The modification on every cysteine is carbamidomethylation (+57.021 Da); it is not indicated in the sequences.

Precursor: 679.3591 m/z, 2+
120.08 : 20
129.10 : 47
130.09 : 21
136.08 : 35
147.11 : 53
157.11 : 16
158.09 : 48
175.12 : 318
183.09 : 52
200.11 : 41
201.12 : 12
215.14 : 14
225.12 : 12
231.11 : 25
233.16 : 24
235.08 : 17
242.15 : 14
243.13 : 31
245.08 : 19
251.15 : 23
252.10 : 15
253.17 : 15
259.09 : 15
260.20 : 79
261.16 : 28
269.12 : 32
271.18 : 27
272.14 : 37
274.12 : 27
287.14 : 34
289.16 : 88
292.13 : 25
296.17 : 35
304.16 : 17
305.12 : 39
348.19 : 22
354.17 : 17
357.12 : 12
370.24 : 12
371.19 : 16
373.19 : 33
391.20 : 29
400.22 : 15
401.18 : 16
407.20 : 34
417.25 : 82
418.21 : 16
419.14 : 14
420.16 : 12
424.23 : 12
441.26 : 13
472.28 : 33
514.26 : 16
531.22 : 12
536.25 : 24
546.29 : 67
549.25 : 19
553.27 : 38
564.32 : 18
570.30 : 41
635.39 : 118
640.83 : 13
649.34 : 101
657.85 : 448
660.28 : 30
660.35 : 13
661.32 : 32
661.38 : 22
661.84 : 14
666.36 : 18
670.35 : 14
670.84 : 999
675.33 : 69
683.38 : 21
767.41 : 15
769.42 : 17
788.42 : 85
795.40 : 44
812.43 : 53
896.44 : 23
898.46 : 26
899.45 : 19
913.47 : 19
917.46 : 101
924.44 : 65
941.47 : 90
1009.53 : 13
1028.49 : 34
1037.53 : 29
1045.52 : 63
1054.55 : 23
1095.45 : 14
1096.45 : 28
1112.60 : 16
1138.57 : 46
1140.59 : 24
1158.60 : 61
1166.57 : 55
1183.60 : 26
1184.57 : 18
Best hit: (+43.01)-RLQEIEELER
Estimated confidence: 0.99
Not ruled out: none close
Molecular formula: C56H96N18O21
Calculated monoisotopic mass: 1356.6997 Da
Matched intensity: 57%
Source protein: SRSF protein kinase 2 (SRPK2, P78362)
Protein positions: 286-295
Order not shown by the fragments: none
Peak labels:
- 670.84: precursor-NH3++
- 175.12: y1
- 917.46: y7
- 941.47: b7
- 788.42: y6
- 417.25: y3
- 675.33: y5
- 546.29: y4
- 924.44: b7-NH3
- 1045.52: y8
- 1158.60: y9
- 1166.57: b9-NH3
- 812.43: b6
- 158.09: y1-NH3
- 795.40: b6-NH3
- 570.30: b4
- 200.11: b1
- 553.27: b4-NH3
- 296.17: b2-NH3
- 1028.49: y8-NH3
- 287.14: y2-NH3
- 243.13: internal EI
- 1037.53: b8-NH3
- 1183.60: b9
- 1140.59: y9-H2O
- 1054.55: b8
- 683.38: b5
- 899.45: y7-H2O
- 913.47: a7
- 666.36: b5-NH3
- 304.16: y2
- 157.11: y1-H2O
- 514.26: y8-H2O++
- 371.19: internal LQE
- 259.09: internal EE
- 400.22: y3-NH3
- 215.14: internal EI-CO
- 242.15: internal LQ
- 670.35: precursor-H2O++
- 441.26: b3
- 225.12: internal EI-H2O
- 424.23: b3-NH3

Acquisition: Sample species: Homo sapiens. Digested with trypsin. Fragmentation type: HCD.